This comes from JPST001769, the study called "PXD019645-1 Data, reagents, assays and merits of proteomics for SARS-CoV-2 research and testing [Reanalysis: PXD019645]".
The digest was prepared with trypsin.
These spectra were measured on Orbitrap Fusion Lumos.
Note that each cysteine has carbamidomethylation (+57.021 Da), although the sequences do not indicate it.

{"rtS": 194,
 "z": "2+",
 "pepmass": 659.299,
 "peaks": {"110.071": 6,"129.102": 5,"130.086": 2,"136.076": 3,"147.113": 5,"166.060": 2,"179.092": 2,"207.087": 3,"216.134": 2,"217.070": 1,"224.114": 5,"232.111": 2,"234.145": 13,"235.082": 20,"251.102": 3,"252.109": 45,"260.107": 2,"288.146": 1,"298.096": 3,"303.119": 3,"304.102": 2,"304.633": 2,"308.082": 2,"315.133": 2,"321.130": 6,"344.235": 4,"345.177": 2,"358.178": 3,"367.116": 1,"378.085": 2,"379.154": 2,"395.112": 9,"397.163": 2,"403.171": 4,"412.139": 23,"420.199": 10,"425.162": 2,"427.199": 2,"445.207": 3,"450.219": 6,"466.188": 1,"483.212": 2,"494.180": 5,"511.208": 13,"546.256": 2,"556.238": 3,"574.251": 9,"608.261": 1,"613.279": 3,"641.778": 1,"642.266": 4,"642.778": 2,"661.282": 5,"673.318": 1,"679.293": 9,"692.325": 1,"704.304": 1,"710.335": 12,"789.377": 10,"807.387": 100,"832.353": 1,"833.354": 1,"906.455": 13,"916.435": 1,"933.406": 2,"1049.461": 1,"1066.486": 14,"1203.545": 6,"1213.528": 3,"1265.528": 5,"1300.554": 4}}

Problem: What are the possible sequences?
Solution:
- NHCVPPYSESK (0.99)

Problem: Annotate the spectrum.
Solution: 110.07 is imm(H), 129.10 is y1-18, 130.09 is y1-17, 136.08 is imm(Y), 147.11 is y1, 216.13 is y2-18, 224.11 is a2, 232.11 is CV-28 internal, 234.15 is y2, 235.08 is b2-17, 251.10 is YS internal, 252.11 is b2, 260.11 is CV internal, 298.10 is HC internal, 304.63 is b5^2+, 345.18 is y3-18, 358.18 is PPY internal, 395.11 is b3-17, 397.16 is HCV internal, 412.14 is b3, 445.21 is PPYS internal, 450.22 is y4, 483.21 is a4, 494.18 is b4-17, 511.21 is b4, 574.25 is PPYSE internal, 608.26 is b5, 613.28 is y5, 661.28 is PPYSES internal, 692.33 is y6-18, 710.34 is y6, 789.38 is y7-18, 807.39 is y7, 906.46 is y8, 1049.46 is y9-17, 1066.49 is y9, 1203.55 is y10

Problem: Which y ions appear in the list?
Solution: y1, y2, y4, y5, y6, y7, y8, y9 and y10.

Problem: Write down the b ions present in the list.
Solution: b2, b3, b4 and b5.

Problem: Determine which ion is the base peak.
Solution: m/z 807.387 is identified as y7, representing the last 7 residues (PPYSESK), charge 1+.

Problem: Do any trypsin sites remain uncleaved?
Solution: None were missed.